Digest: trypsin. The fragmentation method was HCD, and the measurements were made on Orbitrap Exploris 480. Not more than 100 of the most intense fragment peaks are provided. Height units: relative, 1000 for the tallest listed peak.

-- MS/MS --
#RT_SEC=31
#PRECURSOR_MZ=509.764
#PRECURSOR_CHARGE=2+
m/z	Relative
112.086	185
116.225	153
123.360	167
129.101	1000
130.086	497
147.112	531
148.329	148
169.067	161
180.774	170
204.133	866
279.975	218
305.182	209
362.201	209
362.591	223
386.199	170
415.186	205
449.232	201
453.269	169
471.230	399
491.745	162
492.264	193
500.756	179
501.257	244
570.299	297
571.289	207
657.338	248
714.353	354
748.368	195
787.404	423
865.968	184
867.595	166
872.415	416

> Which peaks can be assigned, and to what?
ion	m/z
y1 +K	147.112
y2 +G	204.133
y3 +T	305.182
y4 +G	362.201
y5 +S	449.232
b4	471.230
b5 +V	570.299
b6 +S	657.338
b7 +G	714.353
b9 +TG	872.415
y1-H2O	129.101
y1-NH3	130.086
p-H2O²⁺	500.756
p-NH3²⁺	501.257
imm R-NH3	112.086

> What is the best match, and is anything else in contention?
  NRAEVSGTGK: confident, 99%

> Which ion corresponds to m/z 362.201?
Identity of m/z 362.201: y4 - the last 4 residues (GTGK), charge 1+.